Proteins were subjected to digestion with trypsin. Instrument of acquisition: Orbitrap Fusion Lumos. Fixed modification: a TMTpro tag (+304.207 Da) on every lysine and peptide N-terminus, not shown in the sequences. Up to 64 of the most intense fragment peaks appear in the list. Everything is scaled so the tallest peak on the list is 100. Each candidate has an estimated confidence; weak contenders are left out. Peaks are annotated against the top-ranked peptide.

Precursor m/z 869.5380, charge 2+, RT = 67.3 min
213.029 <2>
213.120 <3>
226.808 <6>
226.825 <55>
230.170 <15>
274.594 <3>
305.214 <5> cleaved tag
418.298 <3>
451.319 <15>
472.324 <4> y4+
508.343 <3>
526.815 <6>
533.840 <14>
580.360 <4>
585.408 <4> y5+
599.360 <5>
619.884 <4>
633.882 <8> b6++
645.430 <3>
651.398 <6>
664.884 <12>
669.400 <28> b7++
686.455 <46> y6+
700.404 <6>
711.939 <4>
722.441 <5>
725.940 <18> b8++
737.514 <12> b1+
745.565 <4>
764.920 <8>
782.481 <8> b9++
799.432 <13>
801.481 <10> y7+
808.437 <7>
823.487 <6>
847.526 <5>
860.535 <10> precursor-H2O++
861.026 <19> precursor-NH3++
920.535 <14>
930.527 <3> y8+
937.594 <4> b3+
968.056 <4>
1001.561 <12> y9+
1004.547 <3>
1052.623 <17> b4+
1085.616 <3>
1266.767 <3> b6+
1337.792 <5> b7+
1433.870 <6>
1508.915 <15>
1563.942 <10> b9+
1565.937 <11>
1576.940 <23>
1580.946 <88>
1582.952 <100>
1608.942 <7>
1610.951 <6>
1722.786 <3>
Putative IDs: {"KAEDTLALLR": 0.99}
Modifications: only the fixed ones; Elemental formula: C65[13C]14H138N16[15N]4O22; Theoretical neutral mass: 1737.0646 Da; Error: -1.8 ppm; Cleavages seen: 9 of 9; Measured neutral mass: 1737.061 Da
Probably mixed in: KITDMMAESAPTAAEK/3 at m/z 869.48, with 451.319 [y1+] | 580.360 [y2+] | 651.398 [y3+] | 722.441 [y4+] | 823.487 [y5+] | 920.535 [y6+]